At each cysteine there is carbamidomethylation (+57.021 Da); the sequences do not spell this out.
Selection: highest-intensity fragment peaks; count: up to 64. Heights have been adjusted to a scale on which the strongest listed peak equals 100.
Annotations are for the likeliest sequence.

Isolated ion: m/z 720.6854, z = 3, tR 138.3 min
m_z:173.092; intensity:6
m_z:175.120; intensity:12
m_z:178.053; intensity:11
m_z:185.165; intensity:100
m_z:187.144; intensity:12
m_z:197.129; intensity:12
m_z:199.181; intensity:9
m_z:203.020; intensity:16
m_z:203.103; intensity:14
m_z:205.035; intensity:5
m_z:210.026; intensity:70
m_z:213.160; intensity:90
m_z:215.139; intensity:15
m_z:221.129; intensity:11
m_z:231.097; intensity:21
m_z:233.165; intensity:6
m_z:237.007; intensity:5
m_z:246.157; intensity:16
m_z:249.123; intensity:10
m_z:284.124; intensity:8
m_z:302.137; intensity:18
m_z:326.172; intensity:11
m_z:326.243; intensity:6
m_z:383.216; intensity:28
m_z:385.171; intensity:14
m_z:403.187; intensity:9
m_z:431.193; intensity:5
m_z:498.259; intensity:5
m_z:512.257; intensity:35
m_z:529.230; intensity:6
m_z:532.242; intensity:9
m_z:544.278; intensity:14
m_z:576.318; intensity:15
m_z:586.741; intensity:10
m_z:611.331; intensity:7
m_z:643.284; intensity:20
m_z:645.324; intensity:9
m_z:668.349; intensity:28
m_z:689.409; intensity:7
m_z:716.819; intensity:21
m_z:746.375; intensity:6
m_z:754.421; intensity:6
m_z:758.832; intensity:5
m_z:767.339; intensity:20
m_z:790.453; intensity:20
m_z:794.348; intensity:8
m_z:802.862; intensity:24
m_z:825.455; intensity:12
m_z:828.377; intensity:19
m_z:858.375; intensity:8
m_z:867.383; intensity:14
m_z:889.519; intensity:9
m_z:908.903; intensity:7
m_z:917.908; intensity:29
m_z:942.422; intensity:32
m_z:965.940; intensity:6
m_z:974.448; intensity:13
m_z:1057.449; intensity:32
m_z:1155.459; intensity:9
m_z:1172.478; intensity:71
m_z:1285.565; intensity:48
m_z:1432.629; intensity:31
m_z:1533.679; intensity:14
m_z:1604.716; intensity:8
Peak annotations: int(AT) 173.09 | y1 175.12 | a2 185.17 | int(IT-CO) 187.14 | int(IT-H2O) 197.13 | int(TE-CO) 203.10 | b2 213.16 | int(IT) 215.14 | int(TF-CO) 221.13 | int(TE) 231.10 | y2 246.16 | int(TF) 249.12 | int(TEA-H2O) 284.12 | int(TEA) 302.14 | b3 326.24 | y3 383.22 | y4 512.26 | y9^2+ 529.23 | y10^2+ 586.74 | y5 611.33 | y11^2+ 643.28 | y6 668.35 | y12^2+ 716.82 | y13-NH3^2+ 758.83 | y13^2+ 767.34 | y14-NH3^2+ 794.35 | y14^2+ 802.86 | y7 828.38 | y15-H2O^2+ 858.38 | y15^2+ 867.38 | y16-H2O^2+ 908.90 | y16^2+ 917.91 | y8 942.42 | y17-NH3^2+ 965.94 | y17^2+ 974.45 | y9 1057.45 | y10-NH3 1155.46 | y10 1172.48 | y11 1285.57 | y12 1432.63 | y13 1533.68 | y14 1604.72
Proposed sequence: VLITEATFLDDNCGVEHAR [almost certain]
Modifications: only the fixed ones | Calculated mass: 2159.0317 Da | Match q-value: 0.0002 | Residues whose order the peaks leave open: V1-L2

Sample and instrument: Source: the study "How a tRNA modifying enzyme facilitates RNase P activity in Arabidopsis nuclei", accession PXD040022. The sample originates from Nicotiana benthamiana. Sample details: material: leaves; extract: immunoprecipitation. Digestion enzyme: trypsin. What were the spectra measured on? Q Exactive.